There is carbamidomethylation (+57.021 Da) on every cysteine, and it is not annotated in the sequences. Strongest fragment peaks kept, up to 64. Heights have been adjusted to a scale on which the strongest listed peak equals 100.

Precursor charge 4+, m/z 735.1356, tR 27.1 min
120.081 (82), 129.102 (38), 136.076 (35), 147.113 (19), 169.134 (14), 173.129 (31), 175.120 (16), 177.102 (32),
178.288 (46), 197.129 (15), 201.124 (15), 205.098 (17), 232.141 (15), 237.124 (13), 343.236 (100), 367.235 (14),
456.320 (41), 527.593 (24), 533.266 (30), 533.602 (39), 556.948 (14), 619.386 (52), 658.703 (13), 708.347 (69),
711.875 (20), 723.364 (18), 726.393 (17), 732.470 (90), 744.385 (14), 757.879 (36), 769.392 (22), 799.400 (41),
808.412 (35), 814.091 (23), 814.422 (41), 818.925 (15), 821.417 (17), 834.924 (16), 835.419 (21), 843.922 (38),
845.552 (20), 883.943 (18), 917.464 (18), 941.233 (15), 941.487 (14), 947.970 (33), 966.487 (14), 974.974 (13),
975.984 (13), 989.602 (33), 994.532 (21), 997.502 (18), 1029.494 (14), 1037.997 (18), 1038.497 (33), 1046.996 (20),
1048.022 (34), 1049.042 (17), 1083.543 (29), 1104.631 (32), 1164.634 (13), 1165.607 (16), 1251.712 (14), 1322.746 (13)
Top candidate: FGMLKDHQSVTGNVTAFDGSILYLPVK (confidence 0.99)
Chemical formula: C134H209N33O39S | Share of listed intensity explained: 61% | Backbone bonds with an ion: 13 of 26 | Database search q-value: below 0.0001 | Source protein: Piwi-like protein 2 (Piwil2, Q8CDG1) | Location: 256-282 | Protein's organism: Mus musculus
Peak annotations: 147.11: y1; 343.24: y3; 456.32: y4; 619.39: y5; 732.47: y6; 845.55: y7; 989.60: y9; 1104.63: y10; 1251.71: y11; 1322.75: y12; 205.10: b2; 708.35: b13++; 757.88: b14++; 808.41: b15++; 843.92: b16++; 917.46: b17++; 974.97: b18++; 1047.00: b20++; 129.10: y1-H2O; 799.40: b15-H2O++; 834.92: b16-H2O++; 835.42: b16-NH3++; 1038.00: b20-H2O++; 1038.50: b20-NH3++; 177.10: a2; 169.13: int. PV-CO; 173.13: int. VT-CO; 197.13: int. PV; 201.12: int. VT; 120.08: imm(F); 136.08: imm(Y)

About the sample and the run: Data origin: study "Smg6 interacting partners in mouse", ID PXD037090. Organism: Mus musculus. Sample details: material: chromatoid body from testis; genotype: control (Smg6 floxed, Ngn3-Cre negative); extract: DDX4 immunoprecipitation (chromatoid body isolation). The protease here was trypsin. Which instrument and fragmentation? LTQ Orbitrap Elite and HCD.